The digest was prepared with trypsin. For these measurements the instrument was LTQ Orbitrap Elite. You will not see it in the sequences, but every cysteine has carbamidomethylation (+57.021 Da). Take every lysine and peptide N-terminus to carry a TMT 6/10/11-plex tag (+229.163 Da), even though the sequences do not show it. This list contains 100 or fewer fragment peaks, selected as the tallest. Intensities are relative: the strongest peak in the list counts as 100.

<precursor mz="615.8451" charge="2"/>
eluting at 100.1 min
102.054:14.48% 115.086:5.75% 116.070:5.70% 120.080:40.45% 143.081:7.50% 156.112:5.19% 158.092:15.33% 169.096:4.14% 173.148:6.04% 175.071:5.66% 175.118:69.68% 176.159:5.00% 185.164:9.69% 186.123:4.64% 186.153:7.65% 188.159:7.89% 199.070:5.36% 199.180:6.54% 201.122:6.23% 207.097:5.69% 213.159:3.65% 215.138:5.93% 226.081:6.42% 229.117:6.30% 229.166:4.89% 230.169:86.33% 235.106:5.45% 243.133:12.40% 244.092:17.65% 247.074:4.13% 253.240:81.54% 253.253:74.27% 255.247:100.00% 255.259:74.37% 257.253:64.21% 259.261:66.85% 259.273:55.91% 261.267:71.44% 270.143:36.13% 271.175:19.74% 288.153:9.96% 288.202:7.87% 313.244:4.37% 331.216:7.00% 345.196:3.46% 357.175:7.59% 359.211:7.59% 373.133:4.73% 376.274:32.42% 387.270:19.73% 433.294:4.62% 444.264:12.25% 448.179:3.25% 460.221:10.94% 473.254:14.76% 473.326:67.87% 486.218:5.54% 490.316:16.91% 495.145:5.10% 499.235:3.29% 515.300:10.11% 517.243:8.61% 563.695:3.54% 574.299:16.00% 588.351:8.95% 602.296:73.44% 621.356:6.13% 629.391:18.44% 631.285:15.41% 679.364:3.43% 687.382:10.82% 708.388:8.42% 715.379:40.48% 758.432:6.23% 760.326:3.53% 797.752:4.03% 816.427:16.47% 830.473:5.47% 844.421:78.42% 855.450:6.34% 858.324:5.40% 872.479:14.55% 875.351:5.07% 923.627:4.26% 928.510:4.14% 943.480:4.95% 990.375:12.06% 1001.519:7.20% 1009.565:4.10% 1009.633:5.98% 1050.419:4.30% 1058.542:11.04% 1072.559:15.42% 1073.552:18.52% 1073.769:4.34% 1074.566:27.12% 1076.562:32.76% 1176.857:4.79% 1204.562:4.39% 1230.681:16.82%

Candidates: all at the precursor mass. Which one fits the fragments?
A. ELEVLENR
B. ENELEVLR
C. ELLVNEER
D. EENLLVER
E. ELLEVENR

B - ENELEVLR. Matches among the b and y ions: 3 for A, 12 for B, 3 for C, 6 for D and 3 for E.

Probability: 0.95
Peak annotations: 175.118 is y1 +R, 288.202 is y2 +L, 387.270 is y3 +V, 629.391 is y5 +LE, 758.432 is y6 +E, 872.479 is y7 +N, 359.211 is b1 +E, 473.254 is b2 +N, 602.296 is b3 +E, 715.379 is b4 +L, 844.421 is b5 +E, 943.480 is b6 +V, 158.092 is y1-NH3, 271.175 is y2-NH3, 855.450 is y7-NH3, 331.216 is a1, 574.299 is a3, 687.382 is a4, 816.427 is a5, 1230.681 is precursor, 357.175 is internal-NEL, 486.218 is internal-NELE, 102.054 is immonium E, 230.169 is tag ion